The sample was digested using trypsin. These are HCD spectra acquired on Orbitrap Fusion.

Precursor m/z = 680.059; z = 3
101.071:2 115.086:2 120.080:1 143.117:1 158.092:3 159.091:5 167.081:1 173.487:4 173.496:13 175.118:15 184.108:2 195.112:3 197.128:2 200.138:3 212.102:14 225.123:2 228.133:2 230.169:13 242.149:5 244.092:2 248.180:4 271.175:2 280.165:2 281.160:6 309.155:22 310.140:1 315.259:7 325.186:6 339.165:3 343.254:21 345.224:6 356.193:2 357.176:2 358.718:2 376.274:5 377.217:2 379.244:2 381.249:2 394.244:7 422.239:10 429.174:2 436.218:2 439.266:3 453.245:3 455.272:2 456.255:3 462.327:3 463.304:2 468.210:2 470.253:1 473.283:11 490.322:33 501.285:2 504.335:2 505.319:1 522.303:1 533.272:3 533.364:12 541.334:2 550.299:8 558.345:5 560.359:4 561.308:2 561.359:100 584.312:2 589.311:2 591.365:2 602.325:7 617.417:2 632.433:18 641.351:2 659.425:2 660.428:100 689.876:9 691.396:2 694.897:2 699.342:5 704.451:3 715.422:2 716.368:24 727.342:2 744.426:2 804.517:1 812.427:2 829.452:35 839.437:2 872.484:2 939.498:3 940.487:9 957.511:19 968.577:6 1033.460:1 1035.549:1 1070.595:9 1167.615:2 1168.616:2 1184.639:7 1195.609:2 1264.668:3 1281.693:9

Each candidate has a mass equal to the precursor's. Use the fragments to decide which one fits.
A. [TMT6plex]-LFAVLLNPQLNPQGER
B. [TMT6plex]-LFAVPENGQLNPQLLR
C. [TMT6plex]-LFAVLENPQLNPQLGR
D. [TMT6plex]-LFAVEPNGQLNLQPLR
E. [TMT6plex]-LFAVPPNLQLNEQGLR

Answer: E ([TMT6plex]-LFAVPPNLQLNEQGLR).

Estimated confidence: firm, 99%
Peak annotations:
101.07: Imm-Q
120.08: Imm-F
158.09: y1-NH3
175.12: y1
184.11: PN-CO internal
195.11: PP internal
197.13: VP internal
200.14: NL-CO internal
212.10: PN internal
228.13: NL internal
230.17: tag ion
242.15: LQ internal
244.09: NE internal
271.18: y2-NH3
309.16: PPN internal
315.26: a1
325.19: PNL internal
339.17: LNE-H2O internal
343.25: b1
345.22: y3
356.19: NLQ internal
357.18: LNE internal
422.24: PPNL internal
429.17: NEQG internal
453.25: PNLQ internal
455.27: y4-H2O
456.26: y4-NH3
462.33: a2
470.25: y8-H2O++
473.28: y4
490.32: b2
533.36: a3
550.30: PPNLQ internal
561.36: b3
584.31: y5-H2O
602.33: y5
632.43: a4
641.35: y11++
660.43: b4
689.88: y12++
699.34: y6-NH3
716.37: y6
812.43: y7-NH3
829.45: y7
939.50: y8-H2O
940.49: y8-NH3
957.51: y8
968.58: b7
1070.60: y9
1167.62: y10-NH3
1168.62: y10-NH3 isotope
1184.64: y10
1264.67: y11-NH3
1281.69: y11